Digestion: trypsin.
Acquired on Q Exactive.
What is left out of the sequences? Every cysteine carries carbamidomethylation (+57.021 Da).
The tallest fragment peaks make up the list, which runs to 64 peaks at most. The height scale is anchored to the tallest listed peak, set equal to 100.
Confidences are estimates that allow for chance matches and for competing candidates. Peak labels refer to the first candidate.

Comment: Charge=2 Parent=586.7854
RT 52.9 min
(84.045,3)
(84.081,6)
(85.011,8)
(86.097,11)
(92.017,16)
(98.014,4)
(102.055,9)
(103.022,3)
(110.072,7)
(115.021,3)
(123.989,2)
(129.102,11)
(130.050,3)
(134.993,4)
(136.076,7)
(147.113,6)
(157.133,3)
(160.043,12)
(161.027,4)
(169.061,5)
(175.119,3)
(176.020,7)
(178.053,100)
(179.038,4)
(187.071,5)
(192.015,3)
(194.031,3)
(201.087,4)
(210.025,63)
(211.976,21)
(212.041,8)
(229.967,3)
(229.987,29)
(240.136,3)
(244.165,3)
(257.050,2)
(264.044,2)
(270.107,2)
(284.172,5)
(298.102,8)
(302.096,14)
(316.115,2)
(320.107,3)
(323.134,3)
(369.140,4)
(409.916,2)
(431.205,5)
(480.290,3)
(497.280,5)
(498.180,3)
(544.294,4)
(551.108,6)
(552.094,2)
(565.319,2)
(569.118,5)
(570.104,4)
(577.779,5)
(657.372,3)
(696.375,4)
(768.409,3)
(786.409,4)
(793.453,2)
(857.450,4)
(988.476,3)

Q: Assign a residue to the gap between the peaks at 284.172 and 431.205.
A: It works out to 147.033, which fits methionine (M) with oxidation (residue mass 147.035).

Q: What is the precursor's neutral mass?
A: Mass (neutral) 1171.556 Da, computed as (m/z − 1.00728) × 2.

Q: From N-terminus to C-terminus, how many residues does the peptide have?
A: A total of 10 residues.

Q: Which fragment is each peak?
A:
m/z 147.113: y1
m/z 284.172: y2
m/z 431.205: y3
m/z 544.294: y4
m/z 657.372: y5
m/z 786.409: y6
m/z 857.450: y7
m/z 187.071: b2
m/z 316.115: b3
m/z 129.102: y1-H2O
m/z 480.290: y4-CH4SO
m/z 768.409: y6-H2O
m/z 793.453: y7-CH4SO
m/z 169.061: b2-H2O
m/z 298.102: b3-H2O
m/z 369.140: b4-H2O
m/z 498.180: b5-H2O
m/z 102.055: a1
m/z 577.779: p-H2O(2+)
m/z 84.045: imm E-H2O
m/z 84.081: imm K-NH3
m/z 86.097: imm L/I
m/z 110.072: imm H

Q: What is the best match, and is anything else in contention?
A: {"EGEAEILM[+15.9949]HK": "99%"}

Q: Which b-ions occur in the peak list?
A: b2 and b3.

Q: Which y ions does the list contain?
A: y1, y2, y3, y4, y5, y6 and y7.